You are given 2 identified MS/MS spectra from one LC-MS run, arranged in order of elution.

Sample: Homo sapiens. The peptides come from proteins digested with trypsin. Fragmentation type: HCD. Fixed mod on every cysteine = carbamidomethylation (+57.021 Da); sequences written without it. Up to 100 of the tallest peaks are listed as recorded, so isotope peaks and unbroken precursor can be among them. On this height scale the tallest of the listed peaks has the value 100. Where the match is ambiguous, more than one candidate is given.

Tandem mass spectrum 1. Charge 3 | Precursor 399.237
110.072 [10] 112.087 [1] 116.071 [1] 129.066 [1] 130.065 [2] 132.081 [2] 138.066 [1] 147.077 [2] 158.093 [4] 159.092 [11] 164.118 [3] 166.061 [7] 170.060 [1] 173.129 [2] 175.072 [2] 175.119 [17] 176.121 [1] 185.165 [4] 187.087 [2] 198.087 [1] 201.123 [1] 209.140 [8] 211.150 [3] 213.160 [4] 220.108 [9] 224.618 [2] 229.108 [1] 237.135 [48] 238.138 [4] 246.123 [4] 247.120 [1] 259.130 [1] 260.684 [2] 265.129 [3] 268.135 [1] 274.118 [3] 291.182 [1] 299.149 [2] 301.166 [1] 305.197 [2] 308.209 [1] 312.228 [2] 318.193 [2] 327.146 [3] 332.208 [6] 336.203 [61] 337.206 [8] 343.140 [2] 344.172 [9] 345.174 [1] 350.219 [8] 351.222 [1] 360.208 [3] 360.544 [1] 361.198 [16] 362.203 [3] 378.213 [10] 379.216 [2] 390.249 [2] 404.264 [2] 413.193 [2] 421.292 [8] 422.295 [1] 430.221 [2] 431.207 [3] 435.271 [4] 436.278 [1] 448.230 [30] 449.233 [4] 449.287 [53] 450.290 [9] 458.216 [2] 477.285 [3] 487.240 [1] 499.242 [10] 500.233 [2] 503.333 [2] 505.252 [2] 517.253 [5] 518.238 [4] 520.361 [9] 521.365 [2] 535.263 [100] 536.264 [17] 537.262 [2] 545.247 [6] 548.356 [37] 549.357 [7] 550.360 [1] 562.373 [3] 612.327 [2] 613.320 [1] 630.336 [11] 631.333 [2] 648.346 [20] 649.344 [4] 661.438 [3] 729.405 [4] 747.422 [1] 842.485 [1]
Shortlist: {"VHVLVLSSWR": "firm, 99%"}
Modified residues: none
Elemental formula: C56H90N16O13
Intensity explained: 83%
Observed mass: 1194.689 Da
Peak labels:
110.07,imm(H)
112.09,imm(R-NH3)
147.08,int SS-CO
158.09,y(1)-NH3
159.09,imm(W)
173.13,int LS-CO
175.07,int SS
175.12,y(1)
176.12,y(1) isotope
185.17,int VL-CO
201.12,int LS
209.14,a(2)
213.16,int VL
224.62,y(3)++
237.14,b(2)
238.14,b(2) isotope
246.12,int SW-CO
259.13,y(4)-H2O++
268.14,y(4)++
274.12,int SW
308.21,a(3)
312.23,int VLV
318.19,b(3)-H2O
336.20,b(3)
337.21,b(3) isotope
344.17,y(2)-NH3
345.17,y(2)-NH3 isotope
350.22,int HVL
351.22,int HVL isotope
361.20,y(2)
362.20,y(2) isotope
421.29,a(4)
422.30,a(4) isotope
430.22,y(3)-H2O
431.21,y(3)-NH3
448.23,y(3)
449.23,y(3) isotope
449.29,b(4)
450.29,b(4) isotope
517.25,y(4)-H2O
518.24,y(4)-NH3
520.36,a(5)
521.37,a(5) isotope
535.26,y(4)
536.26,y(4) isotope
548.36,b(5)
549.36,b(5) isotope
550.36,b(5) 2nd isotope
630.34,y(5)-H2O
648.35,y(5)
649.34,y(5) isotope
661.44,b(6)
729.41,y(6)-H2O
842.49,y(7)-H2O

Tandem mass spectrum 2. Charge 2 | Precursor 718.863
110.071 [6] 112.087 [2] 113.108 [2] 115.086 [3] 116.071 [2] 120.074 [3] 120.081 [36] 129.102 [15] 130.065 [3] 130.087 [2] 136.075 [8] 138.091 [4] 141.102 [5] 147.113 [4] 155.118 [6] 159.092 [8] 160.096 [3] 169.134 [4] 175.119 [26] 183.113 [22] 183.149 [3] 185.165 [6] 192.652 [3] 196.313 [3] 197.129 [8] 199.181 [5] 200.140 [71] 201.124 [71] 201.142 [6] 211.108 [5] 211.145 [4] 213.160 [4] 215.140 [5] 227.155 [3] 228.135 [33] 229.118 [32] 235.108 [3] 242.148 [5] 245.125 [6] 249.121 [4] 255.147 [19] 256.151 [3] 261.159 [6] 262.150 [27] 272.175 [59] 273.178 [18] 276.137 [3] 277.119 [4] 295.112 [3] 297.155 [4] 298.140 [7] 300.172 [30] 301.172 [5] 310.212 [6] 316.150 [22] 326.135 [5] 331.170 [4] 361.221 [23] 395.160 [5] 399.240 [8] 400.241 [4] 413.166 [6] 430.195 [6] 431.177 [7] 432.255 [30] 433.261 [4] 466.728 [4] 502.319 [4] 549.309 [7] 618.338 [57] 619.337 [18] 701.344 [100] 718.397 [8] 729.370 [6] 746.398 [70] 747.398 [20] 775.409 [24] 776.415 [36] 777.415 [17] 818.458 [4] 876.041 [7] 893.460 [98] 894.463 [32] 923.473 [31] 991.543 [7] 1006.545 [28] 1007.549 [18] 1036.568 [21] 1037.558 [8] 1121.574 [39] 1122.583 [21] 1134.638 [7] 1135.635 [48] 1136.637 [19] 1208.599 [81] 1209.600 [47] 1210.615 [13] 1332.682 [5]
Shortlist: {"N[Deamidated]LSDLFQWAVSR": "firm, 99%"}
Modified residues: deamidation on N1
Elemental formula: C65H97N17O20
Intensity explained: 51%
Observed mass: 1435.711 Da
Peak labels:
112.09,imm(R-NH3)
120.08,imm(F)
159.09,imm(W)
175.12,y(1)
201.12,a(2)
211.11,b(2)-H2O
229.12,b(2)
245.13,y(2)-NH3
261.16,int LF
262.15,y(2)
276.14,int FQ
298.14,b(3)-H2O
316.15,b(3)
361.22,y(3)
413.17,b(4)-H2O
431.18,b(4)
432.26,y(4)
433.26,y(4) isotope
618.34,y(5)
619.34,y(5) isotope
729.37,y(6)-NH3
746.40,y(6)
747.40,y(6) isotope
893.46,y(7)
894.46,y(7) isotope
1006.55,y(8)
1007.55,y(8) isotope
1121.57,y(9)
1122.58,y(9) isotope
1208.60,y(10)
1209.60,y(10) isotope